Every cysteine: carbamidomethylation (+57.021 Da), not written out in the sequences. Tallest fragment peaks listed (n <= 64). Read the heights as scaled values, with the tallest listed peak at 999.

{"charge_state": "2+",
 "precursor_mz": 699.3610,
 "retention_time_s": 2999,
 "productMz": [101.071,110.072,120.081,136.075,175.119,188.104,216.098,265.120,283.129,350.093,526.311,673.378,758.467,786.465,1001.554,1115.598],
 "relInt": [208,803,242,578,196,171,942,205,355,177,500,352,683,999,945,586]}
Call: RIQQFLSQNTY
Match confidence: 99%
Close rivals: none in contention
Mods: none
Formula: C62H96N18O19
Calculated mass: 1396.7099 Da
Precursor mass error: -1.8 ppm
Intensity explained: 85%
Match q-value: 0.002
Neutral mass: 1396.707 Da
Order not fixed by the main ion series: R1-Q4, S7-Q8, T10-Y11
Fragment assignments: 101.07 -> Imm-Q, 120.08 -> Imm-F, 136.08 -> Imm-Y, 188.10 -> int. SQ-CO, 216.10 -> int. SQ, 265.12 -> y2-H2O, 283.13 -> y2, 526.31 -> b4, 673.38 -> b5, 758.47 -> a6, 786.47 -> b6, 1001.55 -> b8, 1115.60 -> b9

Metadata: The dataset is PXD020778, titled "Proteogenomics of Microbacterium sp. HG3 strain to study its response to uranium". This sample is of Microbacterium sp. origin. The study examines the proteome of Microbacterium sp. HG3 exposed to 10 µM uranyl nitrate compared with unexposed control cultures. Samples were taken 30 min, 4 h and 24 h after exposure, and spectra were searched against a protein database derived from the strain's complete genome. The sample: strain: HG3. The proteins were cleaved with trypsin. Mass spectrometer: Q Exactive HF.